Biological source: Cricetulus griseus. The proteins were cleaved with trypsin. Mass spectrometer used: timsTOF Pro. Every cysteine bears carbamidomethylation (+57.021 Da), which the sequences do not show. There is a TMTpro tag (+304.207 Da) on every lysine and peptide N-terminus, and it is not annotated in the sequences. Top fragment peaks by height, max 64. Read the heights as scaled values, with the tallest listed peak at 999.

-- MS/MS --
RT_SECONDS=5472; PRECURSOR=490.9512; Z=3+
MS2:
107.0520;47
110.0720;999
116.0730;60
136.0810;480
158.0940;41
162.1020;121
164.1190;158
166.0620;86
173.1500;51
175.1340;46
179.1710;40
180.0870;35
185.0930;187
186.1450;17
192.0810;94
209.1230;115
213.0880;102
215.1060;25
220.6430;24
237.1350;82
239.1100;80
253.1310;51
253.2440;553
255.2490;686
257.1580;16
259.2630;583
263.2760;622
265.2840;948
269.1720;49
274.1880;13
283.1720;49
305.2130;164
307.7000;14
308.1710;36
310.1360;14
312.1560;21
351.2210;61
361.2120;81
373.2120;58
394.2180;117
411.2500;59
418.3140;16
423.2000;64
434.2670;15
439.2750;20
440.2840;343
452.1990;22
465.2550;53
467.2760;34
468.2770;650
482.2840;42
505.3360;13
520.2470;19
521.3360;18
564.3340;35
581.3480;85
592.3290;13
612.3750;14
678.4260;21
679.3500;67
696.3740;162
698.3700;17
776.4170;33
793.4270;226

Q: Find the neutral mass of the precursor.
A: Using (m/z − 1.00728) × 3, the mass is 1469.832 Da.

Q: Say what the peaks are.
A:
274.19,y2
411.25,y3
482.28,y4
581.35,y5
696.37,y6
793.43,y7
468.28,b1
678.43,b3
158.09,y1-NH3
257.16,y2-NH3
394.22,y3-NH3
465.26,y4-NH3
564.33,y5-NH3
679.35,y6-NH3
776.42,y7-NH3
440.28,a1
308.17,int(VAH)
312.16,int(PDV)
423.20,int(DVAH)
110.07,immonium H
305.21,whole tag

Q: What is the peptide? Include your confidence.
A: YPLPDVAHVR, firm

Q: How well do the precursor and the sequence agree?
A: Error in ppm: +0.2 (calculated m/z 490.9511).

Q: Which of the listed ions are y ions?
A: y2, y3, y4, y5, y6 and y7.